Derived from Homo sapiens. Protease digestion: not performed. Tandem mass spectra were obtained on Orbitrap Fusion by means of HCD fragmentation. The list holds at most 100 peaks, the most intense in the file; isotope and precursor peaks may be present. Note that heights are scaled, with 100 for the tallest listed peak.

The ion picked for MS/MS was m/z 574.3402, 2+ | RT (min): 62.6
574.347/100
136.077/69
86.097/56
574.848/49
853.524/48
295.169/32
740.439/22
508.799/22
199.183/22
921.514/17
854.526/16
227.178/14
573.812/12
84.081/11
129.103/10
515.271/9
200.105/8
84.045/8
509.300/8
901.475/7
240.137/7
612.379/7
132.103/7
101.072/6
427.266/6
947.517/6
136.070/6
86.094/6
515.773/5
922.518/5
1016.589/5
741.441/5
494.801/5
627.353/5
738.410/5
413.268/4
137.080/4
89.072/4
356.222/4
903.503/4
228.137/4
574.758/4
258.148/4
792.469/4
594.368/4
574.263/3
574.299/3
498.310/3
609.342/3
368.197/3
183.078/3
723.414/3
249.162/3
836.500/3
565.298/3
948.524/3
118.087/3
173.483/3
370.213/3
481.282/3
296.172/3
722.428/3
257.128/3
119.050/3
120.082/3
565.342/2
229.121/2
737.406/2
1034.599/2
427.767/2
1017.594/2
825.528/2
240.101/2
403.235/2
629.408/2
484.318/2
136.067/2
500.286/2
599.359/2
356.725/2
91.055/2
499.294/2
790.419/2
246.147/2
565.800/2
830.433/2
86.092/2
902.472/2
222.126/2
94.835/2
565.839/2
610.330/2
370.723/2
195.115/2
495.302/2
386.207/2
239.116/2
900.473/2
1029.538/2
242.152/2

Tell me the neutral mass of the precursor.
Mass (neutral) 1146.666 Da, computed as (m/z − 1.00728) × 2.

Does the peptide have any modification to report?
No, none to report.

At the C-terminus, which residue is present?
It is leucine or isoleucine (L/I).

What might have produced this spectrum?
LLEKQQIYL - almost certain, 99%

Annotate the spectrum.
132.103: y1; 295.169: y2; 792.469: y6; 921.514: y7; 1034.599: y8; 227.178: b2; 356.222: b3; 484.318: b4; 612.379: b5; 740.439: b6; 370.723: b6(2+); 853.524: b7; 427.266: b7(2+); 1016.589: b8; 508.799: b8(2+); 903.503: y7-18; 594.368: b5-18; 722.428: b6-18; 723.414: b6-17; 836.500: b7-17; 500.286: b8-17(2+); 199.183: a2; 825.528: a7; 565.342: prec-18(2+); 574.347: prec(2+); 240.137: int EK-18; 242.152: int QI; 257.128: int QQ; 258.148: int EK; 368.197: int EKQ-18; 370.213: int QQI; 386.207: int EKQ; 498.310: int KQQI; 499.294: int LEKQ; 84.045: Imm-E-18; 84.081: Imm-K-17; 86.097: Imm-L/I; 101.072: Imm-Q; 136.077: Imm-Y; 137.080: Imm-Y M+1; 296.172: y2 M+1; 427.767: b7(2+) M+1; 509.300: b8(2+) M+1; 565.839: prec-18(2+) M+1; 574.848: prec(2+) M+1; 741.441: b6 M+1; 854.526: b7 M+1; 922.518: y7 M+1; 1017.594: b8 M+1

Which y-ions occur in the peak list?
y1, y2, y6, y7 and y8.

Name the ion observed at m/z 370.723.
The peak at m/z 370.723 is the ion b6(2+), which here means the first 6 residues (LLEKQQ), charge 2+.

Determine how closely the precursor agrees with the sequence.
m/z (calc) = 574.3397; error = +0.9 ppm.